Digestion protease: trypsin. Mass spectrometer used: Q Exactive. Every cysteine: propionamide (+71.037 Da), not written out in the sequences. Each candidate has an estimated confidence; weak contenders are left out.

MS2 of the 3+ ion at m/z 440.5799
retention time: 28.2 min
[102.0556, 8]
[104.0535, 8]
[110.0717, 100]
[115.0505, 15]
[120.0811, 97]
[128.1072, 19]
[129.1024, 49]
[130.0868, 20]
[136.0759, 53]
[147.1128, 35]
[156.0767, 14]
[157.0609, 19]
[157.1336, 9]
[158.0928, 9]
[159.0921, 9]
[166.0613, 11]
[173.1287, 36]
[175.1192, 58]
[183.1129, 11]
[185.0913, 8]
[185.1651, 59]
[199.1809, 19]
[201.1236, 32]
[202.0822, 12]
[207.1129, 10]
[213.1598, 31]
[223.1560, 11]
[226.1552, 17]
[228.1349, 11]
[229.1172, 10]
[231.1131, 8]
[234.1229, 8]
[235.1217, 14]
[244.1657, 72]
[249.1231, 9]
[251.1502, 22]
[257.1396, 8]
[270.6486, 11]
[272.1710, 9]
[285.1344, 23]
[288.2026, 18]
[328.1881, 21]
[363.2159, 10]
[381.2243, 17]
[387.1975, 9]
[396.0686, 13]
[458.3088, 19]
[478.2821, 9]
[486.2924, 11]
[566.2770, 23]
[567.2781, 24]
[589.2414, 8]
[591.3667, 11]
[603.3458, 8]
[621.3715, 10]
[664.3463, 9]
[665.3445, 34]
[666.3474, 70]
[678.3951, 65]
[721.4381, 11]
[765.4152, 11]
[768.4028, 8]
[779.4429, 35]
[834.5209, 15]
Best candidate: SNFHLNLIHPK
Match probability: 99%
Runners-up: -
Monoisotopic mass: 1318.7146 Da; Precursor error: +2.5 ppm; Bonds covered: 7 of 10; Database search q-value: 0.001; Observed mass: 1318.718 Da
Identified fragments: Imm-H (110.0717) | Imm-F (120.0811) | y2 (244.1657) | y1-H2O (129.1024) | y1 (147.1128) | y1-NH3 (130.0868) | y3 (381.2243) | y2-H2O (226.1552) | y7 (834.5209) | b2 (202.0822) | y6 (721.4381) | y8++ (486.2924) | y3-H2O (363.2159)